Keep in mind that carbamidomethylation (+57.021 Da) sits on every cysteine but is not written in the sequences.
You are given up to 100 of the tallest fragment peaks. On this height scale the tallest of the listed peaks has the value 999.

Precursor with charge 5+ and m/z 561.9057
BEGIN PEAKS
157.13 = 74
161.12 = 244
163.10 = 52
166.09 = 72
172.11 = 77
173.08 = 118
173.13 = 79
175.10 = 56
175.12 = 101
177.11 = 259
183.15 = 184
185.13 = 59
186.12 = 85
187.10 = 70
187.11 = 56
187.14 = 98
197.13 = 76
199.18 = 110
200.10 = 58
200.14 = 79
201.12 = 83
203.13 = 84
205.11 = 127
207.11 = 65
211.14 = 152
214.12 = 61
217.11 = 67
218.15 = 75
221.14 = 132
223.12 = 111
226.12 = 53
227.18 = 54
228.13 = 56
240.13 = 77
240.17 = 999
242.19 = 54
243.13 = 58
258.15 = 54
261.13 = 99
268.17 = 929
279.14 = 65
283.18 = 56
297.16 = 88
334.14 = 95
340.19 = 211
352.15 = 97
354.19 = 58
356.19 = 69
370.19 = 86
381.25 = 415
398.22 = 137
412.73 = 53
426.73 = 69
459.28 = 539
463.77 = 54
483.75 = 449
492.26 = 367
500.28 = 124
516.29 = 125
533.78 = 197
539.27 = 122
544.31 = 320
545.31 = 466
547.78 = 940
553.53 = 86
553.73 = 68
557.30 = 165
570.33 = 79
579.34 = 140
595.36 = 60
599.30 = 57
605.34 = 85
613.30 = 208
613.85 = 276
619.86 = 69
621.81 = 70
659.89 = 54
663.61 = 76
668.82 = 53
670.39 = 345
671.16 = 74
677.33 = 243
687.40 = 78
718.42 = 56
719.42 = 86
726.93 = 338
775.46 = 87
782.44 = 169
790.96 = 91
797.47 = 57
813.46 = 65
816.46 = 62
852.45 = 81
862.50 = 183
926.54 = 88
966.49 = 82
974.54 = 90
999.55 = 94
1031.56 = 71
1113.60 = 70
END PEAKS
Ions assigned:
218.15 y2
775.46 y7
862.50 y8
999.55 y9
500.28 y9++
1113.60 y10
557.30 y10++
613.85 y11++
670.39 y12++
726.93 y13++
790.96 y14++
187.11 b2
172.11 b3++
579.34 b5
370.19 b6++
852.45 b7
426.73 b7++
966.49 b8
483.75 b8++
547.78 b9++
613.30 b10++
677.33 b11++
200.14 y2-H2O
201.12 y2-NH3
605.34 y11-NH3++
718.42 y13-NH3++
782.44 y14-NH3++
539.27 b9-NH3++
668.82 b11-NH3++
356.19 internal-LNQ
Possible identities:
1. VSRVHCLNQMQLILNHSKLSQTAK - 99%
Mods: only the fixed ones
Elemental formula: C119H205N39O35S2
Monoisotopic mass: 2804.4902 Da
Error: +0.7 ppm
Matched intensity: 34%
Bonds covered: 16 of 23
Observed mass: 2804.492 Da
Order not shown by the fragments: V1-S2, V4-H5, K18-T22, A23-K24

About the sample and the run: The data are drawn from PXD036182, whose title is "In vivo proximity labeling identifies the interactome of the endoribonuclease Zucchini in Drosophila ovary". Sample source (organism): Drosophila melanogaster. Sample details: material: ovary; genotype: transgenic Zucchini-TurboID; treatment: bait: Zucchini-TurboID; extract: streptavidin-enriched biotinylated peptides. The protease used was trypsin. The instrument was Orbitrap Eclipse, and the fragmentation method was HCD.